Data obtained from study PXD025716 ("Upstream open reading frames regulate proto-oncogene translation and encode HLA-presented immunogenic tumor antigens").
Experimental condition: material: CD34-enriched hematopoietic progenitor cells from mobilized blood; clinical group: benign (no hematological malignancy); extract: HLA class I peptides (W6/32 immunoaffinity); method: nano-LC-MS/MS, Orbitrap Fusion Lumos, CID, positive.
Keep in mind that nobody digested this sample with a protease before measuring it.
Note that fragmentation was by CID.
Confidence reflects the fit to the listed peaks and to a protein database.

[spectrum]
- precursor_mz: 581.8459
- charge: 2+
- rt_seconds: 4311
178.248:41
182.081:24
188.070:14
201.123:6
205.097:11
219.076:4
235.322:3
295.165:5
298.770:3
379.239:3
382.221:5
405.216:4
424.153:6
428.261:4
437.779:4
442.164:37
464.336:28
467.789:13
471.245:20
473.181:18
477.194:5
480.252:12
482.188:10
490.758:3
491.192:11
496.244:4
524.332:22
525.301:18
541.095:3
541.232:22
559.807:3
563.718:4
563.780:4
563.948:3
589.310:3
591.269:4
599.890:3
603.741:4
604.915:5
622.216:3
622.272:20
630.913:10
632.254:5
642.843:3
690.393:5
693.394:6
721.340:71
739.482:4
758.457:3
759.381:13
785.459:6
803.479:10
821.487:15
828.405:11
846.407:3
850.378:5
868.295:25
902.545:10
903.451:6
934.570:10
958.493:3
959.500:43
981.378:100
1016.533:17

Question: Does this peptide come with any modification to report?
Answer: Modifications to report: none.

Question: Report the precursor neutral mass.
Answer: The neutral mass is 1161.677 Da, from (m/z − 1.00728) × 2.

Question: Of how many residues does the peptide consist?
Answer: 9 amino acid residues.

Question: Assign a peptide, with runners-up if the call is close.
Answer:
1. DIIEKLRIY	95%

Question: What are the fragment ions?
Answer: y(1) (182.081) | y(2) (295.165) | y(6) (821.487) | y(7) (934.570) | y(7)(2+) (467.789) | y(8)(2+) (524.332) | b(4) (471.245) | y(6)-H2O (803.479) | a(2) (201.123)

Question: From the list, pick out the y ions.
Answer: y1, y2, y6, y7 and y8.

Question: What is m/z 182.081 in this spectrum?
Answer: That peak, m/z 182.081, is y(1): the last residue (Y), charge 1+.

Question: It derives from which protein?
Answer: Transmembrane protein 236 (TMEM236, Q5W0B7), residues 142 to 150.

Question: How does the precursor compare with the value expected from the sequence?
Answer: Error in ppm: +1.3 (calculated m/z 581.8452).